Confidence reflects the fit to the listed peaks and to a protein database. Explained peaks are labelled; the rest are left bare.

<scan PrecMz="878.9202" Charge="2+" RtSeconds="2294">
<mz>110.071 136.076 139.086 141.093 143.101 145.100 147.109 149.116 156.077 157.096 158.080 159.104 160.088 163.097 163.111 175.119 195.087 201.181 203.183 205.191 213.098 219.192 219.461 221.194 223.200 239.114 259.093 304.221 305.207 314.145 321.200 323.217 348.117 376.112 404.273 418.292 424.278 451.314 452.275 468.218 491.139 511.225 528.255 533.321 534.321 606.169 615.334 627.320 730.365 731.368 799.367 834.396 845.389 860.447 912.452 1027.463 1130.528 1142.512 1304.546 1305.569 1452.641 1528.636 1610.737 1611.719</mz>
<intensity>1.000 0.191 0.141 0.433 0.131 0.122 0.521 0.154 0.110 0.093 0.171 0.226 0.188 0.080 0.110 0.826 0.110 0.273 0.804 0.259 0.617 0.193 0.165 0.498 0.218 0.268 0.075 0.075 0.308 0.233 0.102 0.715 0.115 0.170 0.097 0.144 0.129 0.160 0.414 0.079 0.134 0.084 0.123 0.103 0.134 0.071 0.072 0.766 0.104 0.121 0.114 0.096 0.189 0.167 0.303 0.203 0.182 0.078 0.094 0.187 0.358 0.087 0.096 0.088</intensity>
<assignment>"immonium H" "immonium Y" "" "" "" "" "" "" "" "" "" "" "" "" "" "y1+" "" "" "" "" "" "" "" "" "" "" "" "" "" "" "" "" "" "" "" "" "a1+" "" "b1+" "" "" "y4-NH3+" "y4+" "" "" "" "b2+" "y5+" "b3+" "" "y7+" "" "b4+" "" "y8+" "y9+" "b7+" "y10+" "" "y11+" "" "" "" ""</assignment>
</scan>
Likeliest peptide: [iTRAQ8plex]-FYDDLGDVHTDR (99%)
Chemical formula: C70[13C]7H113N20[15N]O26
Theoretical neutral mass: 1755.8371 Da
Mass error: -6.4 ppm
Intensity explained: 34%
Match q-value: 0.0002
Termini: one end was not made by the enzyme
Residues the ladder does not order: G6-D7, H9-D11

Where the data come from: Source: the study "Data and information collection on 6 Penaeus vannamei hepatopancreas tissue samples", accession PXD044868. Source species: Penaeus vannamei. Sample details: material: hepatopancreas; treatment: white spot syndrome virus infection; time: 12 h post infection. The enzyme used for digestion was trypsin. MS/MS acquired on Q Exactive HF.